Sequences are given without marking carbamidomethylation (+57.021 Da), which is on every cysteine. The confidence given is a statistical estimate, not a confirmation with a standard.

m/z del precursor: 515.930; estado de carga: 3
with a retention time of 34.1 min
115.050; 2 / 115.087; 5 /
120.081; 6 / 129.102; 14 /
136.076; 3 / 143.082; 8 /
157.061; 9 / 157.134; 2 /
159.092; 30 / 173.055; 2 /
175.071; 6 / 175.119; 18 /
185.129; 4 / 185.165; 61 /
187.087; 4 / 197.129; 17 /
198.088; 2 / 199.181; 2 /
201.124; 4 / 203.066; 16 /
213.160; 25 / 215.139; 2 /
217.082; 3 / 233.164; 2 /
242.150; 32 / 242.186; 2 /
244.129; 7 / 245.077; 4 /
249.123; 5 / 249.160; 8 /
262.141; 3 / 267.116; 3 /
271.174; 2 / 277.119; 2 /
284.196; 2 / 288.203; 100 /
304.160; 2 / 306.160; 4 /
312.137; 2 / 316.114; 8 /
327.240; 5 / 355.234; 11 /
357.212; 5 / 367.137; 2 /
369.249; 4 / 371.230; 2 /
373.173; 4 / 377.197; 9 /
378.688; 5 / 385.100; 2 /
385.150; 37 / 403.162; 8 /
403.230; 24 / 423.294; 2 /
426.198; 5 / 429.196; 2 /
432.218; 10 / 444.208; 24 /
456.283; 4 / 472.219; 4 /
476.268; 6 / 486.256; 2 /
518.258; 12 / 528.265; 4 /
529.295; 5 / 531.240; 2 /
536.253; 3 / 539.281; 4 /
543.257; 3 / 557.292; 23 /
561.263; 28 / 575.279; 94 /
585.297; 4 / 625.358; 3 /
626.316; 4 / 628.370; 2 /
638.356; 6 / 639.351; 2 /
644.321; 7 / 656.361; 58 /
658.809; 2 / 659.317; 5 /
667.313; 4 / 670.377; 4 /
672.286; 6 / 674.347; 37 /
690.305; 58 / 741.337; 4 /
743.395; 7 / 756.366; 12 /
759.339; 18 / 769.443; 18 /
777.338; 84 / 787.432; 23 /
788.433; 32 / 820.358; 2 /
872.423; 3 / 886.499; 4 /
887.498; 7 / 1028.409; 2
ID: VIKDEALSDGDDLR [0.99]
Explained intensity: 55%
Cleavages seen: 10 of 13
Source protein: DNA repair protein complementing XP-C cells (XPC, Q01831)
Location: 87-100
Organism: Homo sapiens
Precursor neutral mass: 1544.768 Da
Residues the ladder does not order: V1-I2, K3-D4, E5-A6
Peak assignments: {"y(1)": 175.119, "y(2)": 288.203, "y(3)": 403.230, "y(4)": 518.258, "y(5)": 575.279, "y(6)": 690.305, "y(7)": 777.338, "y(12)^2+": 667.313, "b(2)": 213.160, "b(4)": 456.283, "b(6)": 656.361, "b(7)": 769.443, "b(9)^2+": 486.256, "y(2)-17": 271.174, "b(6)-18": 638.356, "a(2)": 185.165, "a(6)": 628.370, "internal AL-28": 157.134, "internal DG": 173.055, "internal SD-28": 175.071, "internal AL": 185.129, "internal LS": 201.124, "internal SD": 203.066, "internal DE-28": 217.082, "internal IK": 242.186, "internal KD": 244.129, "internal DE": 245.077, "internal DEA": 316.114, "internal IKD": 357.212, "internal KDE": 373.173, "internal DEAL": 429.196, "internal KDEA": 444.208}

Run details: Sample source (organism): Homo sapiens. Digestion was done with trypsin. Fragment ions were generated by HCD.